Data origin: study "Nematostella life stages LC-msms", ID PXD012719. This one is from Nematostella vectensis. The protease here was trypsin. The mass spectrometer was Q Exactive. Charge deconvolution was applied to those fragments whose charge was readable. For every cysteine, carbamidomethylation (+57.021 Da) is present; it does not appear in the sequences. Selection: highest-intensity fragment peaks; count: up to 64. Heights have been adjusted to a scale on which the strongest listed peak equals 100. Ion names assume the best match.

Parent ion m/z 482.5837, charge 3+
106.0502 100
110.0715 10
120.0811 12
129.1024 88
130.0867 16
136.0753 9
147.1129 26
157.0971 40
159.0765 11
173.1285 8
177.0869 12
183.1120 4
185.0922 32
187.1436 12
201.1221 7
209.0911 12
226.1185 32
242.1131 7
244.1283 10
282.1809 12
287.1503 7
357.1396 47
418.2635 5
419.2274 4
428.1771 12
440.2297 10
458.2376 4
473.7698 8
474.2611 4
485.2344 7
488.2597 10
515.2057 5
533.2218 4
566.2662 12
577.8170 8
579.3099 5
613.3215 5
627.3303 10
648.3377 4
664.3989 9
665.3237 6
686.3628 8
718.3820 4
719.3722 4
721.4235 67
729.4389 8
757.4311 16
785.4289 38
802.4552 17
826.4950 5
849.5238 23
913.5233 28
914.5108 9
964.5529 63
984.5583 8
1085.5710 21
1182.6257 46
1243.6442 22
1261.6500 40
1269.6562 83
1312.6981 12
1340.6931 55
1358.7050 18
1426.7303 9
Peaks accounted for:
106.0502 y1
177.0869 y2
533.2218 y6
1261.6500 y12
1358.7050 y13
185.0922 b2
488.2597 b4
686.3628 b6
785.4289 b7
913.5233 b8
577.8170 b11²⁺
1269.6562 b12
1340.6931 b13
159.0765 y2-H2O
515.2057 y6-H2O
1243.6442 y12-H2O
157.0971 a2
757.4311 a7
1312.6981 a13
173.1285 int TV-CO
183.1120 int TV-H2O
201.1221 int TV
242.1131 int PSG
357.1396 int PSGD
428.1771 int PSGDA
120.0811 imm(F)
Rank 1: SPFRPTVKPSGDAS (99%)
PTMs: none
Molecular formula: C63H100N18O21
Calculated monoisotopic mass: 1444.7310 Da
Precursor mass error: -1.2 ppm
Backbone bonds with an ion: 9 of 13
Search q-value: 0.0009
Taxon: Nematostella vectensis
Residues the ladder does not order: F3-R4, P5-T6, P9-G11